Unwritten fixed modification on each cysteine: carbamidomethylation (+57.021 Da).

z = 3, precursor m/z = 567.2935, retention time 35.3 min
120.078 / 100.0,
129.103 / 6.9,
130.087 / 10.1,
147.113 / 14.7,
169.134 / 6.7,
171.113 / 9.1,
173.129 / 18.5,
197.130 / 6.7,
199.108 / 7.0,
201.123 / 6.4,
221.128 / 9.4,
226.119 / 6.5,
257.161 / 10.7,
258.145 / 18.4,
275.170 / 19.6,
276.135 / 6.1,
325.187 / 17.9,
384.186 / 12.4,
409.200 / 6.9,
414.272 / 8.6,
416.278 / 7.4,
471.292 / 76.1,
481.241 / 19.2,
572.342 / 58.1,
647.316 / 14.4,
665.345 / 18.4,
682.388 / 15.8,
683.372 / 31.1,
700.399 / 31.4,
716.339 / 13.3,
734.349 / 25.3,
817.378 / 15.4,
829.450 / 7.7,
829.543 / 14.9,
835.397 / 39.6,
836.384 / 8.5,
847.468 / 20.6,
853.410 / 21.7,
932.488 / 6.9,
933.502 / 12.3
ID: TPQGPPSSTFQTPVQK - near certain
Modifications: none
Error: +0.6 ppm
Precursor neutral mass: 1698.859 Da
Order not fixed by the main ion series: T1-P2, Q3-G4, P6-T9, P13-V14
Annotated peaks:
471.292	y4
572.342	y5
835.397	b9-H2O
700.399	y6
683.372	y6-NH3
734.349	b8-H2O
853.410	b9
847.468	y7
275.170	y2
481.241	b5
258.145	y2-NH3
325.187	internal PVQ
682.388	y6-H2O
147.113	y1
647.316	b7-H2O
384.186	b4
257.161	y2-H2O
130.087	y1-NH3
171.113	a2
836.384	b9-NH3
829.450	y7-H2O
199.108	b2
129.103	y1-H2O
197.130	internal PV
169.134	internal PV-CO
226.119	internal PQ
276.135	internal FQ

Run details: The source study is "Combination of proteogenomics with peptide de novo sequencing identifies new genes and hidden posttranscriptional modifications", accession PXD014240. The specimen is from Sordaria macrospora. Protein digestion was performed with trypsin.